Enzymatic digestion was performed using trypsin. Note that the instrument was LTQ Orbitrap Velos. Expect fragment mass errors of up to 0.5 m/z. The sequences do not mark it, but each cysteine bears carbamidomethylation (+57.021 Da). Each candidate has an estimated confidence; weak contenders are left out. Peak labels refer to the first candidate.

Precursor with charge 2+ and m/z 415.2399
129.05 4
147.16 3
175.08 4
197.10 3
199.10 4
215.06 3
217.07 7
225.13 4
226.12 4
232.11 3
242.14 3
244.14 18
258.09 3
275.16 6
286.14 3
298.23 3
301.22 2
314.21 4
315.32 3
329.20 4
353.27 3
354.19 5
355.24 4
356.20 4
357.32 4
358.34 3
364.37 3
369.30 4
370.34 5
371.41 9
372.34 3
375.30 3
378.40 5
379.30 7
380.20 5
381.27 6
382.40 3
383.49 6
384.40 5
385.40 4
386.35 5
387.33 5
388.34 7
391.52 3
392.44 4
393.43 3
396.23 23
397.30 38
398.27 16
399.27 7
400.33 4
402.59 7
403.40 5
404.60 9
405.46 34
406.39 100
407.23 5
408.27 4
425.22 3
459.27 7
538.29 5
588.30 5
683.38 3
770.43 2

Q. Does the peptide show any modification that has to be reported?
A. Modifications to report: none.

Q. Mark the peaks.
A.
y1: 147.16
y2: 275.16
y3: 388.34
y4: 459.27
y5: 588.30
b2: 242.14
y1-H2O: 129.05
y2-NH3: 258.09
b2-NH3: 225.13
b3-H2O: 353.27
b3-NH3: 354.19
b4-NH3: 425.22
b5-NH3: 538.29
precursor-H2O 2+: 406.39

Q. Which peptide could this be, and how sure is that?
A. QIEALQK (95%)